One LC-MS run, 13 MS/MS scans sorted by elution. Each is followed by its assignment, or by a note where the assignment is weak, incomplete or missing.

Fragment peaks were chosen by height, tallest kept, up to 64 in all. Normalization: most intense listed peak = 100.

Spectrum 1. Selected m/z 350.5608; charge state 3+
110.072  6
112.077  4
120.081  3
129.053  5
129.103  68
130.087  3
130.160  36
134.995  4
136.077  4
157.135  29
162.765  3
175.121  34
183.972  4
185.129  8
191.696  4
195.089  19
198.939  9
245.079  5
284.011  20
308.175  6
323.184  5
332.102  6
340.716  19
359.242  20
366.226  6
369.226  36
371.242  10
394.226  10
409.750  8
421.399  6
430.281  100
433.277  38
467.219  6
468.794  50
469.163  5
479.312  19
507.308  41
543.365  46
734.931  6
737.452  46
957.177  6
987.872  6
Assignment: LAKGHIAALR
Certainty: very high, 99%
Molecular formula: C47H84N16O11
Precursor error: +9.5 ppm
Taxon: Homo sapiens
Annotation: 110.072 = immonium H | 157.135 = a2 | 175.121 = y1 | 185.129 = b2 | 195.089 = internal-GH | 308.175 = internal-GHI | 323.184 = internal-KGH | 340.716 = y6²⁺ | 359.242 = y3 | 369.226 = y7²⁺ | 394.226 = internal-AKGH | 430.281 = y4 | 433.277 = y8²⁺ | 468.794 = y9²⁺ | 479.312 = a5 | 507.308 = b5 | 543.365 = y5 | 737.452 = y7

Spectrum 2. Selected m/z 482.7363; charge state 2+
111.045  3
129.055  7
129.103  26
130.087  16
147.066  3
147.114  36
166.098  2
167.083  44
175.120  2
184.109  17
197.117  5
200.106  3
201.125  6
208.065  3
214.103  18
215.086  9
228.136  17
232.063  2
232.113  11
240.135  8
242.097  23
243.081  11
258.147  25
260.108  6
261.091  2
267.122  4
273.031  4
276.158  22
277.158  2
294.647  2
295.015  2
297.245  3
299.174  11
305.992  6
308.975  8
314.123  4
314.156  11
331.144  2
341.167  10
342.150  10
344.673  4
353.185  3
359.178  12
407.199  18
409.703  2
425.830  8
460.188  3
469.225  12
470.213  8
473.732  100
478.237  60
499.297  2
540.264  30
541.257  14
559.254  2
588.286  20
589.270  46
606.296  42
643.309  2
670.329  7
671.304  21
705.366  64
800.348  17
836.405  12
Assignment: QMVQAMEK
Certainty: very high, 99%
Molecular formula: C39H69N11O13S2
Precursor error: +6.5 ppm
Taxon: Homo sapiens
Annotation: 129.103 = y1-H2O | 130.087 = y1-NH3 | 147.114 = y1 | 200.106 = internal-QA | 228.136 = internal-VQ | 232.113 = a2 | 242.097 = b2-H2O | 243.081 = b2-NH3 | 258.147 = y2-H2O | 260.108 = b2 | 261.091 = internal-ME | 276.158 = y2 | 294.647 = y5-H2O²⁺ | 299.174 = internal-VQA | 331.144 = internal-QAM | 341.167 = b3-H2O | 342.150 = b3-NH3 | 344.673 = y6-NH3²⁺ | 353.185 = y6²⁺ | 359.178 = b3 | 407.199 = y3 | 409.703 = y7-H2O²⁺ | 460.188 = internal-QAME | 469.225 = b4-H2O | 470.213 = b4-NH3 | 473.732 = p-H2O²⁺ | 478.237 = y4 | 540.264 = b5-H2O | 588.286 = y5-H2O | 589.270 = y5-NH3 | 606.296 = y5 | 671.304 = b6-H2O | 705.366 = y6 | 800.348 = b7-H2O | 836.405 = y7

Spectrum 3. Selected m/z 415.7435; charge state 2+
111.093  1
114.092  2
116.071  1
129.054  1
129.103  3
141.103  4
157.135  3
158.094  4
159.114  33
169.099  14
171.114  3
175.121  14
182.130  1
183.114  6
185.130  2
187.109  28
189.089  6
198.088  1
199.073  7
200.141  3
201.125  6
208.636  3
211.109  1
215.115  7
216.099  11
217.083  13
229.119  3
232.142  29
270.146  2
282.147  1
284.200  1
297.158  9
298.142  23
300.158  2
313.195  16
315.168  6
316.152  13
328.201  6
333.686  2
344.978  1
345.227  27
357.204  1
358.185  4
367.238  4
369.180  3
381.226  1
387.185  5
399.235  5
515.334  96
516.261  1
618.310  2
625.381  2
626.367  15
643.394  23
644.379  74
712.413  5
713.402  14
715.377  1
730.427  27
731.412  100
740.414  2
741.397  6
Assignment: VSQ(+0.98)VAIGR
Certainty: very high, 98%
Molecular formula: C35H63N11O12
Precursor error: +8.0 ppm
Taxon: Homo sapiens
Annotation: 157.135 = internal-AI-CO | 158.094 = y1-NH3 | 159.114 = a2 | 169.099 = b2-H2O | 171.114 = internal-VA | 175.121 = y1 | 185.130 = internal-AI | 187.109 = b2 | 189.089 = internal-SQ(+0.98)-CO | 199.073 = internal-SQ(+0.98)-H2O | 201.125 = internal-Q(+0.98)V-CO | 208.636 = y4²⁺ | 215.115 = y2-NH3 | 217.083 = internal-SQ(+0.98) | 229.119 = internal-Q(+0.98)V | 232.142 = y2 | 284.200 = internal-VAI | 298.142 = b3-H2O | 300.158 = internal-Q(+0.98)VA | 316.152 = b3 | 328.201 = y3-NH3 | 345.227 = y3 | 357.204 = y7-H2O²⁺ | 399.235 = y4-NH3 | 515.334 = y5 | 644.379 = y6 | 713.402 = y7-H2O | 731.412 = y7

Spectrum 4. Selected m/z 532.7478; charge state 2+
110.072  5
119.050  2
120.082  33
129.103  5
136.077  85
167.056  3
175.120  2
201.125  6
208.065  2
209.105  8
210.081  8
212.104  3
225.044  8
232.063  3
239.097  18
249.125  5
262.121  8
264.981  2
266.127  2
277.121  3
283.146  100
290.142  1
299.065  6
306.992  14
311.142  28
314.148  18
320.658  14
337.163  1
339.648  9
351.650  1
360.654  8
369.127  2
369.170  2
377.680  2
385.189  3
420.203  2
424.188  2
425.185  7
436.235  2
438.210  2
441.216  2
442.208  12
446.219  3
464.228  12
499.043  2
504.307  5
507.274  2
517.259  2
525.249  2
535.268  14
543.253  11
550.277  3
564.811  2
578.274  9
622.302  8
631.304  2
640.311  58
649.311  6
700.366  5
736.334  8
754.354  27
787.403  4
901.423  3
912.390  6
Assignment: YFNPTGAHAS
Certainty: very high, 99%
Molecular formula: C48H65N13O15
Precursor error: +8.2 ppm
Taxon: Homo sapiens
Annotation: 110.072 = immonium H | 120.082 = immonium F | 136.077 = immonium Y | 209.105 = internal-AH | 212.104 = internal-NP | 262.121 = internal-FN | 266.127 = internal-GAH | 283.146 = a2 | 311.142 = b2 | 314.148 = y3 | 320.658 = y7²⁺ | 337.163 = internal-GAHA | 369.170 = y8-NH3²⁺ | 377.680 = y8²⁺ | 385.189 = y4 | 425.185 = b3 | 442.208 = y5 | 464.228 = internal-PTGAH | 525.249 = y6-H2O | 535.268 = internal-PTGAHA | 543.253 = y6 | 622.302 = y7-H2O | 640.311 = y7 | 754.354 = y8 | 901.423 = y9

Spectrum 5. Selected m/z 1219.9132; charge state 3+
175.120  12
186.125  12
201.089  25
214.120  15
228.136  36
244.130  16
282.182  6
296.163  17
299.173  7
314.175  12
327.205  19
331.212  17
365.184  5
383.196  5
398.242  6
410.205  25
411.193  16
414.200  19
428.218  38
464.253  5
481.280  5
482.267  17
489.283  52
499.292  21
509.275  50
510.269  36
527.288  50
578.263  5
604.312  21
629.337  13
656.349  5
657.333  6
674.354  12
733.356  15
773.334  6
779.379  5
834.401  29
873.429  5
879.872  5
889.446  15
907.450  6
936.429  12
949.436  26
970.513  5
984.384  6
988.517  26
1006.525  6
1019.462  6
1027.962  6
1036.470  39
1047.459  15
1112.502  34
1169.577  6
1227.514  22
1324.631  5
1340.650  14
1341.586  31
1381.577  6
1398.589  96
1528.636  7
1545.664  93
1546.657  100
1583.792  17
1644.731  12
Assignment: NLMPYVSQVAIGRREALNVFGNDYDTEDGTGVR with an M+1 precursor
Certainty: low, 55%
Runners-up: NLMPYVSQ(+0.98)VAIGRREALNVFGNDYDTEDGTGVR [very low, 15%]; NLMPYVSQVAIGRREALN(+0.98)VFGNDYDTEDGTGVR [very low, 10%]
Taxon: Homo sapiens
Annotation (best match): 175.120 = y1 | 186.125 = internal-NV-CO | 201.089 = internal-EA | 214.120 = internal-NV | 228.136 = b2 | 296.163 = internal-EAL-H2O | 299.173 = internal-QVA | 314.175 = internal-EAL | 327.205 = internal-LNV | 331.212 = y3 | 398.242 = internal-ALNV | 428.218 = internal-EALN | 489.283 = y5 | 604.312 = y6 | 674.354 = internal-PYVSQV | 733.356 = y7 | 773.334 = y14²⁺ | 834.401 = y8 | 936.429 = y17²⁺ | 949.436 = y9 | 1027.962 = y19-NH3²⁺ | 1036.470 = y19²⁺ | 1112.502 = y10 | 1227.514 = y11 | 1341.586 = y12 | 1381.577 = y13-NH3 | 1398.589 = y13 | 1528.636 = y14-NH3 | 1545.664 = y14 | 1546.657 = y14 iso1 | 1644.731 = y15

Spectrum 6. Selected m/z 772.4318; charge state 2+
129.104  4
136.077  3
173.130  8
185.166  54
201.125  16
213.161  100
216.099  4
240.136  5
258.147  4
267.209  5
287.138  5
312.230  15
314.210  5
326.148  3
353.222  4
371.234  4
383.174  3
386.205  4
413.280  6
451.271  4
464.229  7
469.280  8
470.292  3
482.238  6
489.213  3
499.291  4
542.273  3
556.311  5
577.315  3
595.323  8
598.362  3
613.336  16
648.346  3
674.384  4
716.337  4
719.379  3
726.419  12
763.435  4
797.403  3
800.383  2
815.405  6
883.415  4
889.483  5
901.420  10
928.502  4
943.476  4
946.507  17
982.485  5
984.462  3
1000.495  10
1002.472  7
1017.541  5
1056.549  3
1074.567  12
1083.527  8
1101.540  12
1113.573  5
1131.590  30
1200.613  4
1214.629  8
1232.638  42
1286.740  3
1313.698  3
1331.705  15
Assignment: VLVTGGAGYIGSHTVL
Certainty: very high, 99%
Molecular formula: C70H114N18O21
Precursor error: +5.5 ppm
Taxon: Homo sapiens
Annotation: 136.077 = immonium Y | 173.130 = internal-VT-CO | 185.166 = a2 | 201.125 = internal-VT | 213.161 = b2 | 216.099 = internal-TGG | 240.136 = internal-VTG-H2O | 258.147 = internal-VTG | 287.138 = internal-TGGA | 312.230 = b3 | 314.210 = y3-H2O | 326.148 = internal-SHT | 371.234 = internal-LVTG | 413.280 = b4 | 451.271 = y4-H2O | 469.280 = y4 | 556.311 = y5 | 595.323 = y6-H2O | 598.362 = b7 | 613.336 = y6 | 648.346 = b14-H2O²⁺ | 726.419 = y7 | 763.435 = p-H2O²⁺ | 889.483 = y8 | 928.502 = y9-H2O | 946.507 = y9 | 1017.541 = y10 | 1056.549 = y11-H2O | 1074.567 = y11 | 1113.573 = y12-H2O | 1131.590 = y12 | 1214.629 = y13-H2O | 1232.638 = y13 | 1313.698 = b14 | 1331.705 = y14

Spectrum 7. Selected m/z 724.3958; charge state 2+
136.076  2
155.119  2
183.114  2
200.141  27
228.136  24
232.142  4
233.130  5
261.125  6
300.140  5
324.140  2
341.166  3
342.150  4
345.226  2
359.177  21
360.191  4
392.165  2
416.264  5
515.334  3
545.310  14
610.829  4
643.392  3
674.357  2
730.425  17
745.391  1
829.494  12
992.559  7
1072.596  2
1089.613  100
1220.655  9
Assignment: NLMPYVSQVAIGR
Certainty: very high, 99%
Molecular formula: C64H106N18O18S
Precursor error: +8.1 ppm
Taxon: Homo sapiens
Annotation: 136.076 = immonium Y | 200.141 = a2 | 228.136 = b2 | 232.142 = y2 | 233.130 = internal-PY-CO | 261.125 = internal-PY | 341.166 = b3-H2O | 342.150 = b3-NH3 | 345.226 = y3 | 359.177 = b3 | 360.191 = internal-PYV | 392.165 = internal-MPY | 416.264 = y4 | 515.334 = y5 | 545.310 = y10²⁺ | 610.829 = y11²⁺ | 643.392 = y6 | 674.357 = internal-PYVSQV | 730.425 = y7 | 829.494 = y8 | 992.559 = y9 | 1089.613 = y10 | 1220.655 = y11

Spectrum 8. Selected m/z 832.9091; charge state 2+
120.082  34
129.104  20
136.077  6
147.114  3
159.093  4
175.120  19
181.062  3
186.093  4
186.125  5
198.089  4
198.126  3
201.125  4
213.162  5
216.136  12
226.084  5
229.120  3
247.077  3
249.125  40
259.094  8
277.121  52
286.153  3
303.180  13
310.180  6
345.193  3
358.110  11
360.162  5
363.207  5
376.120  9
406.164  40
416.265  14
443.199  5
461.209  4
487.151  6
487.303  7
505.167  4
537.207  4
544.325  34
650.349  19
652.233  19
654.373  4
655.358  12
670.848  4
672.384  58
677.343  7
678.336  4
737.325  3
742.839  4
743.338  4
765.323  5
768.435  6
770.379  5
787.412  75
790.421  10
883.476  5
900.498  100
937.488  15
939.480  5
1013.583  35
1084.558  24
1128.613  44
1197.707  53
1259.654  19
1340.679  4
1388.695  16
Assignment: FEEMDILDQGALQR
Certainty: very high, 99%
Molecular formula: C71H113N19O25S
Precursor error: +9.7 ppm
Taxon: Homo sapiens
Annotation: 120.082 = immonium F | 175.120 = y1 | 201.125 = internal-DI-CO | 229.120 = internal-DI | 247.077 = internal-MD | 249.125 = a2 | 259.094 = internal-EE | 277.121 = b2 | 286.153 = y2-NH3 | 303.180 = y2 | 358.110 = internal-EMD-H2O | 360.162 = internal-MDI | 376.120 = internal-EMD | 406.164 = b3 | 416.265 = y3 | 487.303 = y4 | 505.167 = internal-EEMD | 537.207 = b4 | 544.325 = y5 | 652.233 = b5 | 655.358 = y6-NH3 | 672.384 = y6 | 737.325 = a6 | 765.323 = b6 | 770.379 = y7-NH3 | 787.412 = y7 | 883.476 = y8-NH3 | 900.498 = y8 | 1013.583 = y9 | 1128.613 = y10 | 1259.654 = y11 | 1388.695 = y12

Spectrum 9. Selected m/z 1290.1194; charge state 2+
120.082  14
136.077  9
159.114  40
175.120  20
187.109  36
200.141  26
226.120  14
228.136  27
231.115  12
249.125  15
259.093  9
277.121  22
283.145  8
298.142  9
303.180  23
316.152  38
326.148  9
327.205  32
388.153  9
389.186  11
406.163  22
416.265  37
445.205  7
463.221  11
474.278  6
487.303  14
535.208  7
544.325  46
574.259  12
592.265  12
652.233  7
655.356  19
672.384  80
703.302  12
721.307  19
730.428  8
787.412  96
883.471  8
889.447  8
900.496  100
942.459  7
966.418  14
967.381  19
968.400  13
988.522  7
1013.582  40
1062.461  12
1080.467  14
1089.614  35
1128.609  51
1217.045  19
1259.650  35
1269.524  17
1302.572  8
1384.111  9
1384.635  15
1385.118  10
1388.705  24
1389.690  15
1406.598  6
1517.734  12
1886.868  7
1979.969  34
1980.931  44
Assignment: (+43.01)-ELTGRSVEFEEMDILDQGALQR
Certainty: high, 90%
Molecular formula: C108H175N31O40S
Precursor error: -3.5 ppm
Taxon: Homo sapiens
Annotation: 120.082 = immonium F | 159.114 = internal-SV-CO | 175.120 = y1 | 187.109 = internal-SV | 249.125 = internal-EF-CO | 259.093 = internal-EE | 277.121 = internal-EF | 298.142 = internal-SVE-H2O | 303.180 = y2 | 316.152 = internal-SVE | 388.153 = internal-EFE-H2O | 406.163 = internal-EFE | 416.265 = y3 | 463.221 = internal-SVEF | 487.303 = y4 | 535.208 = internal-EFEE | 544.325 = y5 | 655.356 = y6-NH3 | 672.384 = y6 | 787.412 = y7 | 883.471 = y8-NH3 | 900.496 = y8 | 1013.582 = y9 | 1128.609 = y10 | 1259.650 = y11 | 1388.705 = y12 | 1517.734 = y13 | 1979.969 = y17

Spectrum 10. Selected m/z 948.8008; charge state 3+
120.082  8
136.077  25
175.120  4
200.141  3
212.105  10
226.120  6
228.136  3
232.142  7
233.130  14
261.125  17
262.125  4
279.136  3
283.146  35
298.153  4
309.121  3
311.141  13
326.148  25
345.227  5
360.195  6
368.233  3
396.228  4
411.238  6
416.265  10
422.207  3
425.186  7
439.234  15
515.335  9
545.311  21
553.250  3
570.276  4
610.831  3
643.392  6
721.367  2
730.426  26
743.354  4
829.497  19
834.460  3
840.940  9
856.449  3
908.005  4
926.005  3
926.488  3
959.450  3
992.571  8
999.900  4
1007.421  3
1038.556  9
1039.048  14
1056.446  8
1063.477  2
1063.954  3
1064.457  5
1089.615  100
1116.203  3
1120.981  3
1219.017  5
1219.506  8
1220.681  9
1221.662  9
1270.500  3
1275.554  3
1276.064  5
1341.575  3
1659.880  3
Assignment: ASGC(+57.02)IGEDPQGIPNN(+0.98)LMPYVSQVAIGR
Certainty: low, 45%
Runners-up: ASGC(+57.02)IGEDPQGIPN(+0.98)NLMPYVSQVAIGR [very low, 35%]; ASGC(+57.02)IGEDPQ(+0.98)GIPNNLMPYVSQVAIGR [very low, 5%]
Taxon: Homo sapiens
Annotation (best match): 136.077 = immonium Y | 175.120 = y1 | 200.141 = internal-QV-CO | 212.105 = internal-PN | 226.120 = internal-PQ | 228.136 = internal-QV | 232.142 = y2 | 233.130 = internal-PY-CO | 261.125 = internal-PY | 345.227 = y3 | 360.195 = internal-PYV | 396.228 = internal-PQGI | 416.265 = y4 | 515.335 = y5 | 545.311 = y10²⁺ | 610.831 = y11²⁺ | 643.392 = y6 | 730.426 = y7 | 829.497 = y8 | 1089.615 = y10 | 1659.880 = y15

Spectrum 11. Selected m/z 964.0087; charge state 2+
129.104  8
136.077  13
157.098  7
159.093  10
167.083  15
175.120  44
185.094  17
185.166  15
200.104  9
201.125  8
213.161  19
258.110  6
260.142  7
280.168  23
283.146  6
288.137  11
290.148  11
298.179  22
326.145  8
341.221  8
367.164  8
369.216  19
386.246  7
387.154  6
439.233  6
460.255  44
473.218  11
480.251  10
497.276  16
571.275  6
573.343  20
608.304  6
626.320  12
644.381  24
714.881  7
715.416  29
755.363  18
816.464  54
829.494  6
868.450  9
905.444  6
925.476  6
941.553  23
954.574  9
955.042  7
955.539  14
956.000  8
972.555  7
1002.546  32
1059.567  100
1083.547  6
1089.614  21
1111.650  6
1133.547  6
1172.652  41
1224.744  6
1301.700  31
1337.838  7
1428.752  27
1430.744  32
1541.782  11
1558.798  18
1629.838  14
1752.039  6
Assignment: PSLAQEELGWTAALGLDR
Certainty: very high, 99%
Molecular formula: C85H135N23O28
Precursor error: +9.4 ppm
Taxon: Homo sapiens
Annotation: 157.098 = a2 | 159.093 = immonium W | 167.083 = b2-H2O | 175.120 = y1 | 185.094 = b2 | 200.104 = internal-AQ | 201.125 = internal-SL | 258.110 = internal-QE | 260.142 = internal-WT-CO | 280.168 = b3-H2O | 288.137 = internal-WT | 290.148 = y2 | 298.179 = b3 | 341.221 = a4 | 369.216 = b4 | 387.154 = internal-QEE | 460.255 = y4 | 480.251 = b5-NH3 | 497.276 = b5 | 573.343 = y5 | 608.304 = b6-H2O | 626.320 = b6 | 644.381 = y6 | 715.416 = y7 | 755.363 = b7 | 816.464 = y8 | 868.450 = b8 | 925.476 = b9 | 1002.546 = y9 | 1059.567 = y10 | 1172.652 = y11 | 1301.700 = y12 | 1430.744 = y13 | 1541.782 = y14-NH3 | 1558.798 = y14 | 1629.838 = y15

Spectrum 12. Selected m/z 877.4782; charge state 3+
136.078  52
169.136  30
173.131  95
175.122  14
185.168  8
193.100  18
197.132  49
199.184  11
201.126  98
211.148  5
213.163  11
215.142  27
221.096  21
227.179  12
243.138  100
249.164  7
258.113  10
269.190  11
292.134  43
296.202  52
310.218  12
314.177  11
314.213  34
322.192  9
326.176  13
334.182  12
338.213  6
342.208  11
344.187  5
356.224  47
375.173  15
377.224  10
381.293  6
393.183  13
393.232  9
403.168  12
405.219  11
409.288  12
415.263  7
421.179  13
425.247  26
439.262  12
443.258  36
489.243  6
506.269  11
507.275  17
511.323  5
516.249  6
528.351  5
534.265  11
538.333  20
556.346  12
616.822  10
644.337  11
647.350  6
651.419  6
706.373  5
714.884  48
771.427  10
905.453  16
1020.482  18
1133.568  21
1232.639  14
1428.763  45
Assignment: TVLELLEAGYLPVVIDNFHNAFR
Certainty: very high, 99%
Molecular formula: C123H188N30O34
Precursor error: +8.5 ppm
Taxon: Homo sapiens
Annotation: 136.078 = immonium Y | 169.136 = internal-PV-CO | 173.131 = a2 | 175.122 = y1 | 185.168 = internal-VL-CO | 193.100 = internal-GY-CO | 197.132 = internal-PV | 199.184 = internal-LL-CO | 201.126 = b2 | 211.148 = internal-LP | 213.163 = internal-VL | 215.142 = internal-LE-CO | 221.096 = internal-GY | 227.179 = internal-LL | 243.138 = internal-LE | 258.113 = internal-EAG | 292.134 = internal-AGY | 296.202 = b3-H2O | 310.218 = internal-LPV | 314.177 = internal-LEA | 314.213 = b3 | 322.192 = y2 | 334.182 = internal-GYL | 338.213 = internal-LEL-H2O | 342.208 = internal-VLE | 356.224 = internal-LEL | 393.232 = y3 | 405.219 = internal-AGYL | 409.288 = internal-LPVV | 415.263 = a4 | 421.179 = internal-EAGY | 425.247 = b4-H2O | 443.258 = b4 | 507.275 = y4 | 528.351 = a5 | 538.333 = b5-H2O | 556.346 = b5 | 616.822 = y10²⁺ | 644.337 = y5 | 651.419 = b6-H2O | 706.373 = y12-NH3²⁺ | 714.884 = y12²⁺ | 771.427 = y13²⁺ | 905.453 = y7 | 1020.482 = y8 | 1133.568 = y9 | 1232.639 = y10 | 1428.763 = y12

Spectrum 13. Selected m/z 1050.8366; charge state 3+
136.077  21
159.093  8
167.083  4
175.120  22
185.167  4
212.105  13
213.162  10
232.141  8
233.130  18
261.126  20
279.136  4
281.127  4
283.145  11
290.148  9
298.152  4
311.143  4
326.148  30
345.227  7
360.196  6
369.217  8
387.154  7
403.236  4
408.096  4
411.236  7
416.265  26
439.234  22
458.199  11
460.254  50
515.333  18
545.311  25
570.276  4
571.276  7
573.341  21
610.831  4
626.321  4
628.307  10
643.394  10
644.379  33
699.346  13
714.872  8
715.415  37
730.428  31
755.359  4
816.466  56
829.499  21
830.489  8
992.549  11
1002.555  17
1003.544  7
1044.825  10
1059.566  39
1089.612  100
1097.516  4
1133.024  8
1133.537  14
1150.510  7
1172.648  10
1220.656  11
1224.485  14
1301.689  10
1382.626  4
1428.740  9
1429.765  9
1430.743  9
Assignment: (+42.01)-GAHASGC(+57.02)IGEDPQGIPNNLMPYVSQVAIGR
Certainty: high, 90%
Molecular formula: C134H212N40O44S2
Precursor error: -4.5 ppm
Taxon: Homo sapiens
Annotation: 136.077 = immonium Y | 175.120 = y1 | 232.141 = y2 | 283.145 = internal-PQG | 326.148 = internal-PNN | 345.227 = y3 | 360.196 = internal-PYV | 416.265 = y4 | 439.234 = internal-IPNN | 515.333 = y5 | 545.311 = y10²⁺ | 570.276 = internal-PNNLM | 610.831 = y11²⁺ | 643.394 = y6 | 730.428 = y7 | 829.499 = y8 | 1089.612 = y10 | 1220.656 = y11 | 1429.765 = y13-H2O

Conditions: The sample was taken from Homo sapiens. Fragmentation by HCD.